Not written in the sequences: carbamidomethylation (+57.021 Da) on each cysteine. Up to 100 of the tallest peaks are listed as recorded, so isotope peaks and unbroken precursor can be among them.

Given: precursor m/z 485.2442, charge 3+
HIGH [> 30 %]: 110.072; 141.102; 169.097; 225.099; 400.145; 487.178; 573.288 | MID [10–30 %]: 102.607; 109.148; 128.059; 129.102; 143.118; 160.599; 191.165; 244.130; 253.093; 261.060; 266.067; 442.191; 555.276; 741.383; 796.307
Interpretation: KDDTIPAIISHDE
Confidence in the match: 0.90
Next best: none found
Mods: none; Molecular formula: C62H100N16O24; Precursor error: +0.8 ppm; Share of listed intensity explained: 80%; Neutral mass: 1452.711 Da; Order taken from the database: K1-D2, D3-I5, P6-A7, H11-E13
Annotation:
  400.15 y3
  225.10 int. SH
  487.18 y4
  110.07 imm H
  573.29 b5
  169.10 int. PA
  141.10 int. PA-CO
  244.13 b2
  555.28 b5-H2O
  253.09 int. HD
  442.19 b4-H2O
  741.38 b7

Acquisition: Experimental condition: organism: Bacillus sp. Digestion was done with trypsin.